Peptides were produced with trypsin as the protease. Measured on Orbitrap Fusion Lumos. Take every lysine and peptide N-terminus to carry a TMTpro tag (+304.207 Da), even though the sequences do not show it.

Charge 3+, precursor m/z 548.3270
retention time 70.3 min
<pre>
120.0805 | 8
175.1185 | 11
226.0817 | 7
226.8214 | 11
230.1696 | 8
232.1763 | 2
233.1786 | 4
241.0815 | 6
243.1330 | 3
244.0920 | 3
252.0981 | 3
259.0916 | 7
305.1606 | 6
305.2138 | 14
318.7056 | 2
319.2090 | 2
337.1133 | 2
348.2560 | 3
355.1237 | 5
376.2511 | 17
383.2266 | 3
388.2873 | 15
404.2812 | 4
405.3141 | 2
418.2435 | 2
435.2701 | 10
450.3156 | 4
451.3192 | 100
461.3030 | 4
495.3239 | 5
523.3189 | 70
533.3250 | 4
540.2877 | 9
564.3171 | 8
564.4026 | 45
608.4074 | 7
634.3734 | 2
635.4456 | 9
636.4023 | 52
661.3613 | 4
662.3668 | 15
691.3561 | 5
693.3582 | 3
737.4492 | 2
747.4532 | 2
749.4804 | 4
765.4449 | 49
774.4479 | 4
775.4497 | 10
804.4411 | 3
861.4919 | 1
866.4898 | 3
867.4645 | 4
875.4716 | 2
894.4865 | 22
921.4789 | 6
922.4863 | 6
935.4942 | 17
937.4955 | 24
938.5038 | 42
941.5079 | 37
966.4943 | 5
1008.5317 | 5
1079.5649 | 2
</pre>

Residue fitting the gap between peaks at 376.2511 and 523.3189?
Difference 147.0678, in line with phenylalanine (F) (residue mass 147.0684).

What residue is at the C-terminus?
K = lysine.

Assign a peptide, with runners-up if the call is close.
AFIEENALK
Confidence: firm

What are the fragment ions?
120.0805  Imm-F
226.0817  internal EN-H2O
241.0815  internal EE-H2O
243.1330  internal IE
244.0920  internal EN
259.0916  internal EE
305.2138  cleaved tag
348.2560  a1
376.2511  b1
451.3192  y1
495.3239  a2
523.3189  b2
564.4026  y2
608.4074  a3
635.4456  y3
636.4023  b3
737.4492  a4
749.4804  y4
765.4449  b4
861.4919  y5-NH3
866.4898  a5
894.4865  b5
1008.5317  b6
1079.5649  b7

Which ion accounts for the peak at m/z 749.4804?
What appears at m/z 749.4804 is y4, namely the last 4 residues (NALK), charge 1+.

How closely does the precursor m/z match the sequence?
A theoretical m/z of 548.3268 puts the error at +0.3 ppm.